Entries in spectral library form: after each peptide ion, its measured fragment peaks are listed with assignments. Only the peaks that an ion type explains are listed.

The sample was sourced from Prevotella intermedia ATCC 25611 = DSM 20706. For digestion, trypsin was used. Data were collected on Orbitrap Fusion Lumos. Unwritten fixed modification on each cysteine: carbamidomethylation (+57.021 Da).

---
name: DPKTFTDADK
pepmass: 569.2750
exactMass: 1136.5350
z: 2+
msms:
  - [84.080, 8, "imm K-NH3"]
  - [129.102, 57, "y1-H2O"]
  - [130.086, 9, "y1-NH3"]
  - [147.113, 12, "y1"]
  - [213.088, 5, "b2"]
  - [226.155, 30, "PK internal"]
  - [262.140, 8, "y2"]
  - [327.202, 7, "PKT internal"]
  - [333.177, 14, "y3"]
  - [463.235, 20, "y8 2+"]
  - [502.757, 24, "y9-H2O 2+"]
  - [511.762, 100, "y9 2+"]
  - [690.343, 7, "b6"]
  - [696.324, 16, "y6"]
  - [779.357, 11, "y7-H2O"]
  - [797.367, 75, "y7"]
  - [925.462, 21, "y8"]
Confidence: 99%

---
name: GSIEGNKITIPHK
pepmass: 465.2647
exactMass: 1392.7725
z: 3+
msms:
  - [110.071, 15, "imm H"]
  - [117.065, 15, "a2"]
  - [129.102, 45, "y1-H2O"]
  - [130.086, 13, "y1-NH3"]
  - [145.060, 18, "b2"]
  - [147.113, 21, "y1"]
  - [235.119, 32, "PH internal"]
  - [240.134, 13, "b3-H2O"]
  - [284.172, 18, "y2"]
  - [363.214, 15, "y3-H2O"]
  - [381.224, 100, "y3"]
  - [449.252, 20, "TIPH internal"]
  - [495.791, 17, "y9-NH3 2+"]
  - [504.303, 28, "y9 2+"]
  - [559.819, 40, "y10-H2O 2+"]
  - [568.823, 35, "y10 2+"]
  - [595.355, 35, "y5"]
  - [708.439, 32, "y6"]
Confidence: 99%